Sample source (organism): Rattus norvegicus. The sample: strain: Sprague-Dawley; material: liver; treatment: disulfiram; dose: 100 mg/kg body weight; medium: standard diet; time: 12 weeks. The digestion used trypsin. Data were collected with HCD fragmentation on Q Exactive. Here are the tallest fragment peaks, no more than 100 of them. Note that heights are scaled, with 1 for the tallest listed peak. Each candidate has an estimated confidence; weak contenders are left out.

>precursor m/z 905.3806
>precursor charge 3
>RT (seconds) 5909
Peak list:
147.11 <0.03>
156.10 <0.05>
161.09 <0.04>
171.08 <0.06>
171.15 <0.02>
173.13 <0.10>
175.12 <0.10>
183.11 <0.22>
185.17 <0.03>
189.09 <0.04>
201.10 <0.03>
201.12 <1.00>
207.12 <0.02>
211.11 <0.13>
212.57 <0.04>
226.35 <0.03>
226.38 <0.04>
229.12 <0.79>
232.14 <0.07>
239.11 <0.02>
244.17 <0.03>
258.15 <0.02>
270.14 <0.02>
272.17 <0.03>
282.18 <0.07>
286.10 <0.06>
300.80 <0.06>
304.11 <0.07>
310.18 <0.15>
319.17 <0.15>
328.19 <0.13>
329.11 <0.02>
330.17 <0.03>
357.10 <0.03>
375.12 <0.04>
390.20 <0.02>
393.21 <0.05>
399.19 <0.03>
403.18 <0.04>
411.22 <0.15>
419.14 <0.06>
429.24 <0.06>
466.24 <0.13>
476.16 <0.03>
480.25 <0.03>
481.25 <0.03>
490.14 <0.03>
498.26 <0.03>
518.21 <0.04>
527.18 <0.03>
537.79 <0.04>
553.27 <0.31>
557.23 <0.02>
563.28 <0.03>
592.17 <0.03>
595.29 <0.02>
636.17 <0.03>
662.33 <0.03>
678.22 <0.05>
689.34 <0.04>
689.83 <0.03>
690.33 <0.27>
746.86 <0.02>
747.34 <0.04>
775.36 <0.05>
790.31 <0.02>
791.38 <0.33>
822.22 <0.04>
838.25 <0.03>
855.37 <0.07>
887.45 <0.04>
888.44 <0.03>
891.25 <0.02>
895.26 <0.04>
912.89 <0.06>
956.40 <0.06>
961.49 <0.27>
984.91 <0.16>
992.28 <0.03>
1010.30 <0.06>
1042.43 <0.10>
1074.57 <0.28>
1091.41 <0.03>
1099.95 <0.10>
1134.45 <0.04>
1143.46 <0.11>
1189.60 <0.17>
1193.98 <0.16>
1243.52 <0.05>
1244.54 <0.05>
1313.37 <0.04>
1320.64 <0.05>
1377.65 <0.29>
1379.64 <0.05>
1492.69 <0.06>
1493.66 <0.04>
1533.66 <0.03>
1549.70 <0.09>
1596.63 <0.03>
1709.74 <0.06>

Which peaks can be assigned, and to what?
* 175.12 = y1 +R
* 232.14 = y2 +G
* 319.17 = y3 +S
* 466.24 = y4 +F
* 553.27 = y5 +S
* 690.33 = y6 +H
* 791.38 = y7 +T
* 961.49 = y9 +GL
* 481.25 = y9 2+
* 1074.57 = y10 +L
* 537.79 = y10 2+
* 1189.60 = y11 +D
* 1320.64 = y12 +M
* 1377.65 = y13 +G
* 689.34 = y13 2+
* 1492.69 = y14 +D
* 746.86 = y14 2+
* 1549.70 = y15 +G
* 775.36 = y15 2+
* 1709.74 = y16 +C(+57.02)
* 855.37 = y16 2+
* 912.89 = y17 2+ +D
* 956.40 = y18 2+ +S
* 984.91 = y19 2+ +G
* 1042.43 = y20 2+ +D
* 1099.95 = y21 2+ +D
* 1143.46 = y22 2+ +S
* 1193.98 = y23 2+ +T
* 1243.52 = y24 2+ +V
* 229.12 = b2 +EV
* 328.19 = b3 +V
* 429.24 = b4 +T
* 887.45 = y8-NH3
* 1134.45 = y22-H2O 2+
* 211.11 = b2-H2O
* 310.18 = b3-H2O
* 411.22 = b4-H2O
* 498.26 = b5-H2O
* 201.12 = a2
* 161.09 = internal TS-CO
* 171.08 = internal TS-H2O
* 189.09 = internal TS
* 239.11 = internal TH
* 286.10 = internal TSD-H2O
* 304.11 = internal TSD
* 375.12 = internal SDDG
* 403.18 = internal VTSD
* 419.14 = internal TSDD

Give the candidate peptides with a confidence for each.
EVVTSDDGSDC(+57.02)GDGMDLGLTHSFSGR
Est. probability: 99%
Also possible: none

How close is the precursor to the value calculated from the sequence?
Error -1.2 ppm vs. calculated m/z 905.3817.

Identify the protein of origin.
Fibrinogen alpha chain (Fga, P06399), residues 424 to 449 (shared; other genes: 1).

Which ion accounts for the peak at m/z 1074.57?
The ion at m/z 1074.57 is y10, corresponding to the last 10 residues (LGLTHSFSGR), charge 1+.

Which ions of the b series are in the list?
b2, b3 and b4.